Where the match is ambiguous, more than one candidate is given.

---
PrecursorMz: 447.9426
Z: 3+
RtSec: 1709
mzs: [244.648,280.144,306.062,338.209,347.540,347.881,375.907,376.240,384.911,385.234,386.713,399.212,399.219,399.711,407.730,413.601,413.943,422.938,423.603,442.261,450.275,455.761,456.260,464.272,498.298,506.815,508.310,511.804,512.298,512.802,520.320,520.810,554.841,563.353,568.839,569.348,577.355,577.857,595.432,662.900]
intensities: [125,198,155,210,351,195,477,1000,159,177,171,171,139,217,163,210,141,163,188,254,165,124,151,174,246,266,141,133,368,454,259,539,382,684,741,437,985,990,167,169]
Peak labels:
- b4^2, 280.144
- b6^2 +VR, 407.730
- b7^2 +I, 464.272
- b8^2 +L, 520.810
- b9^2 +L, 577.355
- b6-NH3^2, 399.212
- b7-NH3^2, 455.761
- b8-H2O^2, 511.804
- b8-NH3^2, 512.298
- b9-NH3^2, 568.839
- b8-NH3^2 M+1, 512.802
- b9^2 M+1, 577.857
Call: MRRDVRILLLG
How sure: 0.99
Runners-up: nothing close
Molecular formula: C58H108N20O14S; Monoisotopic mass: 1340.8075 Da; Precursor mass error: -1.1 ppm; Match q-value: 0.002; Species: Mus musculus; Neutral mass: 1340.806 Da; Order not shown by the fragments: M1-D4, V5-R6, L10-G11

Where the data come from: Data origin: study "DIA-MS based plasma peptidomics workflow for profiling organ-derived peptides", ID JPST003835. Source organism: Mus musculus. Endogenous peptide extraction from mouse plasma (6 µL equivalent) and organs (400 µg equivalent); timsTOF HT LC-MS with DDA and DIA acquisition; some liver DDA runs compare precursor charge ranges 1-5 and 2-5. Conditions of this sample: material: cerebellum; extract: endogenous peptide extract. Protease digestion: not performed. Analysis was carried out on timsTOF HT.